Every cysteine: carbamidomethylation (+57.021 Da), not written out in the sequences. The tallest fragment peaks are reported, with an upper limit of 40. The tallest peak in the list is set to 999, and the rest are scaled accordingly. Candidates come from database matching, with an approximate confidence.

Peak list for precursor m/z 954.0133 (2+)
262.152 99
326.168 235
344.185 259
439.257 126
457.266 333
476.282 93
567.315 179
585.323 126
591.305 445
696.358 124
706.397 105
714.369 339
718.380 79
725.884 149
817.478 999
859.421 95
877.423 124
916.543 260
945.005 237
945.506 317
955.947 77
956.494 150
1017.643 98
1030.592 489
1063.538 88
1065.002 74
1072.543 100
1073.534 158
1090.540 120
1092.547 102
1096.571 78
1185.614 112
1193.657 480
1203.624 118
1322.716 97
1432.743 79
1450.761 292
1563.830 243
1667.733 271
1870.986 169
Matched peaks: 262.152 [y2] | 326.168 [b2-H2O] | 344.185 [b2] | 439.257 [b3-H2O] | 457.266 [b3] | 476.282 [y4] | 567.315 [b4-H2O] | 585.323 [b4] | 591.305 [y5] | 696.358 [b5-H2O] | 714.369 [b5] | 725.884 [y12++] | 817.478 [y7] | 859.421 [b6-H2O] | 877.423 [b6] | 916.543 [y8] | 945.005 [prec-H2O++] | 945.506 [prec-NH3++] | 1030.592 [y9] | 1072.543 [b8-H2O] | 1073.534 [b8-NH3] | 1090.540 [b8] | 1185.614 [b9-H2O] | 1193.657 [y10] | 1203.624 [b9] | 1322.716 [y11] | 1432.743 [y12-H2O] | 1450.761 [y12] | 1563.830 [y13]
Call: EK(hib)IQEYNVLLDTLSR - 90%
Mass error: +3.8 ppm; Matched intensity: 84%; Bonds covered: 11 of 14; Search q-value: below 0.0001; Protein's organism: Mus musculus; Neutral mass: 1906.012 Da

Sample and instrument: Species of origin: Mus musculus. Sample conditions: material: kidney. The proteins were cleaved with trypsin. What were the spectra measured on? timsTOF Pro. Fragments with a clear isotope pattern were recalculated as singly charged ions.